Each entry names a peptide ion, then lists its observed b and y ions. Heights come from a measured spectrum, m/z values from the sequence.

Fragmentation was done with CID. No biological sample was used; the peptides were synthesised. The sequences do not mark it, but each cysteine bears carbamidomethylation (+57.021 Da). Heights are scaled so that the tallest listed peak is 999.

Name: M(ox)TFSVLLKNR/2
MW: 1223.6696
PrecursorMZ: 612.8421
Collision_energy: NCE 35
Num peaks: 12
249.090 272 b2+
289.162 272 y2+
396.159 272 b3+
417.257 545 y3+
488.801 545 y8++
530.341 726 y4+
539.324 91 y9++
582.259 272 b5+
643.425 999 y5+
742.493 363 y6+
829.525 818 y7+
976.594 545 y8+

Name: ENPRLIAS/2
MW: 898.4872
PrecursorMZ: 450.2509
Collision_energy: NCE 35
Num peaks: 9
177.087 555 y2+
244.093 222 b2+
290.171 74 y3+
328.708 111 y6++
362.211 111 b6++
397.730 999 b7++
656.409 629 y6+
723.415 370 b6+
794.452 148 b7+

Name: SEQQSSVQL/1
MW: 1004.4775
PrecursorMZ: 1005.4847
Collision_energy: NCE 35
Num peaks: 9
345.140 33 b3+
473.199 100 b4+
533.293 50 y5+
560.231 166 b5+
647.263 150 b6+
661.352 67 y6+
746.332 999 b7+
789.410 183 y7+
874.390 666 b8+

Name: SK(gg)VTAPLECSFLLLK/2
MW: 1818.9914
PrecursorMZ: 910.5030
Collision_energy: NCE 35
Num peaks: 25
330.177 70 b2+
373.281 20 y3+
429.246 160 b3+
486.365 20 y4+
530.293 70 b4+
601.330 350 b5+
633.433 10 y5+
720.465 20 y6+
780.908 10 b13++
811.467 20 b7+
837.450 10 b14++
866.987 20 y14++
880.496 60 y7+
940.510 20 b8+
1009.539 40 y8+
1100.541 10 b9+
1122.623 20 y9+
1219.676 999 y10+
1290.713 250 y11+
1334.641 10 b11+
1391.760 390 y12+
1447.725 30 b12+
1490.829 200 y13+
1560.809 30 b13+
1673.893 10 b14+

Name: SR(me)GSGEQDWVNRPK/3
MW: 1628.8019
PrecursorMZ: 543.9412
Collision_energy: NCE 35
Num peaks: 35
200.637 20 y3++
201.608 20 b4++
230.119 20 b5++
244.166 170 y2+
257.658 40 y4++
258.156 80 b2+
294.640 80 b6++
307.193 100 y5++
315.178 80 b3+
358.670 160 b7++
400.267 659 y3+
402.210 100 b4+
416.183 180 b8++
457.746 430 y7++
459.231 160 b5+
509.223 390 b9++
514.310 999 y4+
521.775 699 y8++
558.757 140 b10++
586.296 40 y9++
588.274 340 b6+
613.378 679 y5+
614.807 100 y10++
615.779 50 b11++
658.323 40 y11++
686.834 140 y12++
693.829 260 b12++
716.332 210 b7+
742.355 70 b13++
771.892 40 y13++
799.457 220 y6+
831.359 759 b8+
914.484 160 y7+
1017.438 120 b9+
1116.507 10 b10+

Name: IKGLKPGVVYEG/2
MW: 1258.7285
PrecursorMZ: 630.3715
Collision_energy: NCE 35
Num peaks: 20
205.082 20 y2+
242.186 100 b2+
299.208 40 b3+
368.145 130 y3+
412.292 120 b4+
446.803 30 b9++
467.214 40 y4+
481.271 20 y9++
528.334 230 b10++
540.387 290 b5+
566.282 10 y5+
573.830 210 y11++
592.856 999 b11++
720.356 380 y7+
793.529 210 b8+
848.451 160 y8+
892.598 480 b9+
961.535 40 y9+
1018.557 779 y10+
1055.661 180 b10+

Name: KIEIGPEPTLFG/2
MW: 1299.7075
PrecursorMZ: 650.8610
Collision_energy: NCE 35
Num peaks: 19
223.108 210 y2+
242.186 20 b2+
336.192 40 y3+
371.229 90 b3+
483.269 20 b9++
484.313 410 b4+
534.292 370 y5+
539.811 140 b10++
541.334 100 b5+
613.345 999 b11++
638.387 20 b6+
760.388 70 y7+
767.430 440 b7+
817.409 390 y8+
864.483 20 b8+
930.493 130 y9+
965.530 130 b9+
1059.536 50 y10+
1078.614 759 b10+

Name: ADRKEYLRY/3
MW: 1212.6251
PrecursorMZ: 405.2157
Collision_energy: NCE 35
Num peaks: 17
182.081 10 y1+
187.071 20 b2+
236.137 10 b4++
300.659 170 b5++
307.668 30 y4++
338.182 80 y2+
343.172 999 b3+
382.190 100 b6++
436.237 10 y6++
451.266 160 y3+
471.267 100 b4+
514.288 150 y7++
516.783 40 b8++
571.801 110 y8++
600.310 20 b5+
614.330 160 y4+
743.372 20 y5+

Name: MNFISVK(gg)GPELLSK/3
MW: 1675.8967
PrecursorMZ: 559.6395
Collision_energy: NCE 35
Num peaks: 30
234.145 70 y2+
246.091 280 b2+
343.708 180 y6++
347.229 40 y3+
372.219 130 y7++
393.159 300 b3+
460.313 100 y4+
467.744 90 b7++
493.287 999 y8++
496.255 50 b8++
506.243 160 b4+
542.822 380 y9++
544.781 70 b9++
586.338 869 y10++
589.356 70 y5+
593.275 60 b5+
609.303 20 b10++
642.880 749 y11++
665.845 50 b11++
686.408 340 y6+
692.344 100 b6+
716.414 999 y12++
722.387 20 b12++
743.430 749 y7+
765.903 50 b13++
773.435 569 y13++
934.482 30 b7+
985.568 30 y8+
991.503 30 b8+
1171.668 10 y10+

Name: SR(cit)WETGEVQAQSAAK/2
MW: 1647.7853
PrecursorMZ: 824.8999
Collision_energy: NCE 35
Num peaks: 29
245.124 70 b2+
289.187 40 y3+
376.219 310 y4+
431.204 200 b3+
504.278 180 y5+
560.246 120 b4+
575.315 430 y6+
609.802 20 y12++
661.294 100 b5+
702.841 270 y13++
703.373 999 y7+
716.329 10 b13++
718.315 60 b6+
751.847 10 b14++
781.384 70 y14++
802.442 729 y8+
847.358 100 b7+
931.484 250 y9+
946.427 290 b8+
988.506 839 y10+
1074.485 150 b9+
1089.553 629 y11+
1145.522 110 b10+
1218.596 500 y12+
1273.581 250 b11+
1360.613 40 b12+
1404.675 719 y13+
1431.650 100 b13+
1502.687 120 b14+

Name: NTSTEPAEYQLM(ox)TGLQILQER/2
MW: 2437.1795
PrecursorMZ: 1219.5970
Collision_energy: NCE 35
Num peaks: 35
432.220 200 y3+
533.220 40 b5+
545.304 410 y4+
602.821 20 y10++
658.388 320 y5+
659.363 90 y11++
701.310 30 b7+
786.447 300 y6+
804.924 30 y13++
830.353 70 b8+
869.446 30 y14++
899.531 100 y7+
904.964 30 y15++
953.491 999 y16++
956.552 410 y8+
993.416 100 b9+
1018.012 70 y17++
1057.600 519 y9+
1112.052 160 y19++
1121.475 150 b10+
1162.576 110 y20++
1204.635 410 y10+
1234.559 60 b11+
1317.719 460 y11+
1381.594 140 b12+
1445.778 330 y12+
1482.642 110 b13+
1539.663 40 b14+
1608.841 410 y13+
1652.747 100 b15+
1737.884 110 y14+
1780.806 120 b16+
1808.921 30 y15+
1893.890 130 b17+
1905.974 490 y16+